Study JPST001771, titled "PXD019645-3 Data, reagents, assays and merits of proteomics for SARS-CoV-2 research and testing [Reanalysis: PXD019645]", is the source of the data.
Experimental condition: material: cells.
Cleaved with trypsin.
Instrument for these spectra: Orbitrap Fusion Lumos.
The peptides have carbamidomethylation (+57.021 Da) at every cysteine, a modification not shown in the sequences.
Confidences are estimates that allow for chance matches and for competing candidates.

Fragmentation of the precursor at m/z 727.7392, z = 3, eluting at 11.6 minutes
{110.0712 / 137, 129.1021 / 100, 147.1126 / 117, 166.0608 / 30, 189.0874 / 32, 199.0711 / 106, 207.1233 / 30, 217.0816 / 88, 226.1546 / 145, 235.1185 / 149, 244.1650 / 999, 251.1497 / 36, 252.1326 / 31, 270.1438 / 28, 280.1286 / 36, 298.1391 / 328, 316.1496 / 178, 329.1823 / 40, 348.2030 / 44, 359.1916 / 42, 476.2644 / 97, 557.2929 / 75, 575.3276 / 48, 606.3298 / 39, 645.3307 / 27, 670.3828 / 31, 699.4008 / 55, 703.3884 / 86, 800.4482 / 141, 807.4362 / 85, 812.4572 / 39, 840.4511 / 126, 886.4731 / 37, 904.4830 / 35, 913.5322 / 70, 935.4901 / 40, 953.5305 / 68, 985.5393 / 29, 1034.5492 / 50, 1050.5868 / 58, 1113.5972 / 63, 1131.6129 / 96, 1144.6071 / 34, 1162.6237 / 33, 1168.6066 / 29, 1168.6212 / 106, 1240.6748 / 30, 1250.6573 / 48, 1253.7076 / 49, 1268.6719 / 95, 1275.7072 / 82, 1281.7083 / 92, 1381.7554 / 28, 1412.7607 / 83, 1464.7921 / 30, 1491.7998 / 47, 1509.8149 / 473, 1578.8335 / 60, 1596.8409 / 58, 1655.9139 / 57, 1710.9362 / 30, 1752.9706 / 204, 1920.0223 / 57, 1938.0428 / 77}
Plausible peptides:
- ESVLPHLQVQHLTGGLIDPK (0.99)
Elemental formula: C98H161N27O29 | Calculated monoisotopic mass: 2180.1954 Da | Intensity explained: 69%
Assignments: 110.0712 is Imm-H; 129.1021 is y1-18; 147.1126 is y1; 189.0874 is a2; 199.0711 is b2-18; 207.1233 is int. PH-28; 217.0816 is b2; 226.1546 is y2-18; 235.1185 is int. PH; 244.1650 is y2; 251.1497 is int. HL; 298.1391 is b3-18; 316.1496 is b3; 329.1823 is int. LTGG; 348.2030 is int. LPH; 359.1916 is y3; 575.3276 is int. PHLQV; 645.3307 is b6-18; 699.4008 is y7; 703.3884 is y13(2+); 800.4482 is y8; 886.4731 is b8-18; 904.4830 is b8; 913.5322 is y9; 985.5393 is b9-18; 1050.5868 is y10; 1113.5972 is b10-18; 1131.6129 is b10; 1240.6748 is a11; 1250.6573 is b11-18; 1268.6719 is b11; 1381.7554 is b12; 1464.7921 is b13-18; 1578.8335 is b15-18; 1596.8409 is b15; 1655.9139 is y15; 1752.9706 is y16; 1920.0223 is b18-18; 1938.0428 is b18